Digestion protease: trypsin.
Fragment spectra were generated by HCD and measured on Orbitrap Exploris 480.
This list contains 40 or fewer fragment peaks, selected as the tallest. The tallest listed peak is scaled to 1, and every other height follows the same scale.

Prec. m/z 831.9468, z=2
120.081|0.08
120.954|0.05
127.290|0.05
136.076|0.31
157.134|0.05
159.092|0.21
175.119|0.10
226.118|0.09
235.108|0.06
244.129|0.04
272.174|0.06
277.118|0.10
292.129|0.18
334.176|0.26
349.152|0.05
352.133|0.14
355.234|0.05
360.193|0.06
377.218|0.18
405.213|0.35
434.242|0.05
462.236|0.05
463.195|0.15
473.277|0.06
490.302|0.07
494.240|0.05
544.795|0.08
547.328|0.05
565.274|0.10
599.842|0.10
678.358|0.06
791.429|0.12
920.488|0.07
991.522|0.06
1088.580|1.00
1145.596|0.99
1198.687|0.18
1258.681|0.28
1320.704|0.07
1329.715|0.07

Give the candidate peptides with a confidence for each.
- IGYAIGPAELIAGFDR 99%

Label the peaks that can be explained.
- 120.081: imm F
- 136.076: imm Y
- 175.119: y1
- 226.118: int(GPA)
- 235.108: int(YA)
- 292.129: int(GYA)
- 334.176: b3
- 355.234: int(LIAG)
- 377.218: a4
- 405.213: b4
- 494.240: y4
- 544.795: y10^2
- 565.274: y5
- 678.358: y6
- 920.488: y8
- 991.522: y9
- 1088.580: y10
- 1145.596: y11
- 1258.681: y12
- 1329.715: y13